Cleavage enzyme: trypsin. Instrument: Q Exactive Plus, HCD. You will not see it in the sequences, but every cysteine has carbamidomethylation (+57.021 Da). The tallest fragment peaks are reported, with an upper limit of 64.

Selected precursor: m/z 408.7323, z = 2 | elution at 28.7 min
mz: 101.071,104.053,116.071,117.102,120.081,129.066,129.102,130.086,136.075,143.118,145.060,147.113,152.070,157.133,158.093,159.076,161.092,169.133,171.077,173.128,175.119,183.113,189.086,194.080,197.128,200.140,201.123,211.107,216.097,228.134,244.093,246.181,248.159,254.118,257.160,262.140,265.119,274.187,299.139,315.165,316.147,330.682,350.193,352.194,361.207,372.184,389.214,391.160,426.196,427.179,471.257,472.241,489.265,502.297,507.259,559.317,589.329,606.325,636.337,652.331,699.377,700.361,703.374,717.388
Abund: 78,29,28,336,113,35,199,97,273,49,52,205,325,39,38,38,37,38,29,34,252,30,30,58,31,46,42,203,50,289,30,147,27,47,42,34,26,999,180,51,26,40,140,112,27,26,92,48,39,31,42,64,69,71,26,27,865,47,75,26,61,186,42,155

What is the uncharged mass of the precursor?
By the relation M = (m/z − 1.00728) × 2, M is 815.450 Da.

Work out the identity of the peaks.
y(1)+ +R at 175.119, y(2)+ +V at 274.187, y(3)+ +D at 389.214, y(4)+ +L at 502.297, y(5)+ +S at 589.329, y(6)+ +Q at 717.388, b(2)+ +VQ at 228.134, b(3)+ +S at 315.165, y(1)-NH3+ at 158.093, y(2)-NH3+ at 257.160, y(3)-NH3+ at 372.184, y(6)-H2O+ at 699.377, y(6)-NH3+ at 700.361, y(6)-H2O++ at 350.193, b(2)-NH3+ at 211.107, a(2)+ at 200.140, int(SL-CO) at 173.128, int(SL-H2O) at 183.113, int(SL) at 201.123, int(QS) at 216.097, int(SLD) at 316.147, immonium Q at 101.071

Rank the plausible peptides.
{"VQSLDVR": "secure, 99%"}

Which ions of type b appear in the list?
b2 and b3.

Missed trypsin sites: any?
Missed cleavages: none.

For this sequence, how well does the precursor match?
Expected m/z 408.7323; deviation -0.1 ppm.

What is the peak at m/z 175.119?
Peak at m/z 175.119, assigned y(1)+: the last residue (R), charge 1+.